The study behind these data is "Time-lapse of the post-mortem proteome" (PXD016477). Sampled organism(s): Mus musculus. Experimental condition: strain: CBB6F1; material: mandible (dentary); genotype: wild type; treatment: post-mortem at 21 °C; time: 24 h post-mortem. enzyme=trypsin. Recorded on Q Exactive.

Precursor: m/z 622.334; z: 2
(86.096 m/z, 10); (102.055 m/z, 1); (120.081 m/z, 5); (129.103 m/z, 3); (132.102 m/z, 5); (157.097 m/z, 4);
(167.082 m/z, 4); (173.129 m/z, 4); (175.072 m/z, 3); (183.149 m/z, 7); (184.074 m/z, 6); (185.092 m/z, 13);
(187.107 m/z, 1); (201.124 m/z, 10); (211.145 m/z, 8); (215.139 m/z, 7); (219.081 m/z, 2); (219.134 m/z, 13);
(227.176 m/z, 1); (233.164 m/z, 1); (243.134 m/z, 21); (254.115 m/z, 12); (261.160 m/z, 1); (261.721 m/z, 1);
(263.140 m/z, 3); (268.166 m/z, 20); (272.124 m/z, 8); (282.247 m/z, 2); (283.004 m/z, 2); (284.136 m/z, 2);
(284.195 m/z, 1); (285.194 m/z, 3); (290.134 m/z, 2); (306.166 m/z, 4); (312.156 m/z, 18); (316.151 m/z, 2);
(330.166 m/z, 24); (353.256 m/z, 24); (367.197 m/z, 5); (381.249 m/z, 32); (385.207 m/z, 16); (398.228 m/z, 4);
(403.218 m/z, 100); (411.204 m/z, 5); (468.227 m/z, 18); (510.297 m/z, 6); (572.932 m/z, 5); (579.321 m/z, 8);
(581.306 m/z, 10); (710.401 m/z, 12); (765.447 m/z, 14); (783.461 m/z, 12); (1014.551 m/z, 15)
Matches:
1. LESMPLGLPSSL (high, 99%)
Explained intensity: 71%; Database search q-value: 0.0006
Marked peaks: 403.218 y(4), 381.249 int PLGL, 330.166 b(3), 243.134 b(2), 268.166 int PLG, 312.156 b(3)-H2O, 385.207 y(4)-H2O, 765.447 y(8)-H2O, 185.092 int PS, 219.134 y(2), 783.461 y(8), 254.115 int PSS-H2O, 86.096 immonium L/I, 201.124 y(2)-H2O, 211.145 int PL, 272.124 int PSS, 183.149 int PL-CO, 215.139 a(2), 132.102 y(1), 157.097 int PS-CO, 167.082 int PS-H2O, 306.166 y(3), 175.072 int SS, 219.081 int SM, 284.195 int LGL, 102.055 immonium E